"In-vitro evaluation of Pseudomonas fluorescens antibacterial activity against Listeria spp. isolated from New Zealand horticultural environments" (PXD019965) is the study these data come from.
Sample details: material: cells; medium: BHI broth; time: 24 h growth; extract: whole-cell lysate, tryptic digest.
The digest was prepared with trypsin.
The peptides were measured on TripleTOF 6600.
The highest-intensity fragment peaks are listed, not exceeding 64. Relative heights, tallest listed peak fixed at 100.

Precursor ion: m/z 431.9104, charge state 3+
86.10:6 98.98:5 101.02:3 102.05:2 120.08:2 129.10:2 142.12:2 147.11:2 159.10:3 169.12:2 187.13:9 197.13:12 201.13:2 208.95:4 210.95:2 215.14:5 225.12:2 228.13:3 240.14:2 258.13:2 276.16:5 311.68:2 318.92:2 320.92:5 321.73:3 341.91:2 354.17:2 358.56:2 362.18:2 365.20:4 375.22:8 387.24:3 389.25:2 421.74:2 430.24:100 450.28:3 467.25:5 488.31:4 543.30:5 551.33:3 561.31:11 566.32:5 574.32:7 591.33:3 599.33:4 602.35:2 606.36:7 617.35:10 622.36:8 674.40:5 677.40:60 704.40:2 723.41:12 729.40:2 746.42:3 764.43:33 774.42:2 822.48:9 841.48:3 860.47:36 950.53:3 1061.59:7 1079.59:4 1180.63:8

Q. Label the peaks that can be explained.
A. [(450.28, "y3"), (551.33, "y4"), (622.36, "y5"), (311.68, "y5++"), (723.41, "y6"), (822.48, "y7"), (950.53, "y8"), (1079.59, "y9"), (1180.63, "y10"), (215.14, "b2"), (1061.59, "y9-H2O"), (197.13, "b2-H2O"), (86.10, "imm. L/I"), (120.08, "imm. F")]

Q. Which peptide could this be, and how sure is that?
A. LTEQVTATFKR
Reliability: very strong, 99%

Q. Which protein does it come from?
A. Ribonucleoside-diphosphate reductase (PS683_02740, A0A5E7QUM7), residues 78 to 88 (other genes whose proteins hold it: 60).

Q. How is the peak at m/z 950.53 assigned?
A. m/z 950.53: y8, the last 8 residues (QVTATFKR), charge 1+.

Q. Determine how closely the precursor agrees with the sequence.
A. Calc. m/z 431.9102, error +0.4 ppm.

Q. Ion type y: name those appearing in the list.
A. y3, y4, y5, y6, y7, y8, y9 and y10.